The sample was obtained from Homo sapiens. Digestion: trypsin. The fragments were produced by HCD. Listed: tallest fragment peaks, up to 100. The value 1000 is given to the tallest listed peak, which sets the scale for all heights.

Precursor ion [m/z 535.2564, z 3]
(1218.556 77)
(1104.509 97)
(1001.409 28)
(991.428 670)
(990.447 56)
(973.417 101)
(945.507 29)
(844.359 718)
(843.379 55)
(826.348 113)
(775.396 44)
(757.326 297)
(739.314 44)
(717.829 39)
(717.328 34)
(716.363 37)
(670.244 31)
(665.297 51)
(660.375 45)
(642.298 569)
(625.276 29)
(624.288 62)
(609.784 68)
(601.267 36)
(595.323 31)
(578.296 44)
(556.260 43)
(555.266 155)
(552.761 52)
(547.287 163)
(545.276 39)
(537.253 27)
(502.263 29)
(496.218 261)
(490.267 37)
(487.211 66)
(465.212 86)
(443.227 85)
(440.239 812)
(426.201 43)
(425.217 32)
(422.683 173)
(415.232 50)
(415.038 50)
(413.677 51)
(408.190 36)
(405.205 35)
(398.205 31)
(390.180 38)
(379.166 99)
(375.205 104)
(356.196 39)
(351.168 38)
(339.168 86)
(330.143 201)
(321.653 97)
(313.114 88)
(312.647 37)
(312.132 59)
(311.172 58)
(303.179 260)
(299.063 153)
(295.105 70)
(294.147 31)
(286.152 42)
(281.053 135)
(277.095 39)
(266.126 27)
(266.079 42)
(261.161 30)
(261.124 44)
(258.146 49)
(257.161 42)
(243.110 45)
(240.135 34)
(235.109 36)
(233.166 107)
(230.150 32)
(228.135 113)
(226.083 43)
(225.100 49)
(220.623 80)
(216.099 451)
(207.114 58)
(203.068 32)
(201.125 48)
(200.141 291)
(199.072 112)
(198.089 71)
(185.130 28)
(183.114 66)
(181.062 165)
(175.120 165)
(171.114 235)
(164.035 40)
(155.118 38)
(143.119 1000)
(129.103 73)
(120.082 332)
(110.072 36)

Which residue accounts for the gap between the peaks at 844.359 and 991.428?
The spacing comes out at 147.069. That corresponds to phenylalanine (F), residue mass 147.068.

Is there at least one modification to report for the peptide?
Yes. To be listed: deamidation on N9.

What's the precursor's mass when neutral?
1602.747 Da, obtained as 3 × (m/z − 1.00728).

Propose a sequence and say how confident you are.
GLSQNLFSN[+0.9840]SDHQR
ID confidence: 0.99

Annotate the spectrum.
imm H: 110.072
imm F: 120.082
a2: 143.119
b2: 171.114
y1: 175.120
LS-H2O internal: 183.114
SQ-H2O internal: 198.089
NL-CO internal: 200.141
LS internal: 201.125
SN[+0.9840] internal: 203.068
FS-CO internal: 207.114
SQ internal: 216.099
y3(2+): 220.623
NL internal: 228.135
a3: 230.150
LF-CO internal: 233.166
FS internal: 235.109
b3-H2O: 240.135
QN internal: 243.110
b3: 258.146
LF internal: 261.161
HQ internal: 266.126
y2-NH3: 286.152
y2: 303.179
SQN-H2O internal: 312.132
y5-H2O(2+): 312.647
y5(2+): 321.653
SQN internal: 330.143
QNL internal: 356.196
NLF internal: 375.205
y6(2+): 379.166
y7-H2O(2+): 413.677
y7(2+): 422.683
y3: 440.239
LSQN internal: 443.227
y8-H2O(2+): 487.211
y8(2+): 496.218
y4-H2O: 537.253
y9(2+): 552.761
y4: 555.266
b6-H2O: 595.323
y10-NH3(2+): 601.267
y10(2+): 609.784
y5-H2O: 624.288
y5-NH3: 625.276
y5: 642.298
y11-NH3(2+): 665.297
y12(2+): 717.328
y12(2+) isotope: 717.829
y6-H2O: 739.314
y6: 757.326
y7-H2O: 826.348
y7: 844.359
y8-H2O: 973.417
y8: 991.428
y9: 1104.509
y10: 1218.556

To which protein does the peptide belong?
Spindle assembly abnormal protein 6 homolog (SASS6, Q6UVJ0), residues 613 to 626.

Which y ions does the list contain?
y1, y2, y3, y4, y5, y6, y7, y8, y9, y10 and y12.